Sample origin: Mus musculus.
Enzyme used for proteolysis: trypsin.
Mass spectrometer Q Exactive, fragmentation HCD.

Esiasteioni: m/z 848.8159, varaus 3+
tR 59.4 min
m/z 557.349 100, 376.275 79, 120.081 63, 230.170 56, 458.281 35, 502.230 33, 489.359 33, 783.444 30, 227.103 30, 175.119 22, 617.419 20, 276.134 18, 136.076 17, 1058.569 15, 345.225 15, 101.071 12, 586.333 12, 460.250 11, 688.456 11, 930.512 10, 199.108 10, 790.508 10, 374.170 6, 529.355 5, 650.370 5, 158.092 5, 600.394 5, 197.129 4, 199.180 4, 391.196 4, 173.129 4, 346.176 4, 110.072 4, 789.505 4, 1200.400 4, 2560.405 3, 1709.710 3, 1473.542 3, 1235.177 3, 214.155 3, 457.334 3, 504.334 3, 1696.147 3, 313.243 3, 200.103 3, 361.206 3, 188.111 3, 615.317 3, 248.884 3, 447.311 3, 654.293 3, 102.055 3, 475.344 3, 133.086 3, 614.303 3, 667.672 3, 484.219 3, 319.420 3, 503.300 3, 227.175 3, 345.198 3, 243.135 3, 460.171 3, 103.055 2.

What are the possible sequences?
1. [TMT6plex]-K[Succinyl]VPEFQLLIGDDATAQLK[TMT6plex]	strong

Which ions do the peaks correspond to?
imm(Q)	101.071
imm(E)	102.055
imm(F)	120.081
internal-VP	197.129
internal-PE-CO	199.108
internal-LL-CO	199.180
internal-AQ	200.103
internal-PE	227.103
internal-LL	227.175
cleaved tag	230.170
internal-FQ	276.134
internal-PEF	374.170
y1	376.275
b1	458.281
y2	489.359
internal-PEFQ	502.230
a2	529.355
b2	557.349
b7++	586.333
y3-NH3	600.394
internal-PEFQL	615.317
y3	617.419
y4	688.456
b4	783.444
y5	789.505
b5	930.512
b6	1058.569

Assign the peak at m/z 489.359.
At m/z 489.359 the ion is y2, which denotes the last 2 residues (LK), charge 1+.

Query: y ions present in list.
y1, y2, y3, y4 and y5.

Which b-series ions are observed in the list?
b1, b2, b4, b5, b6 and b7.

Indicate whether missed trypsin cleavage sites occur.
None.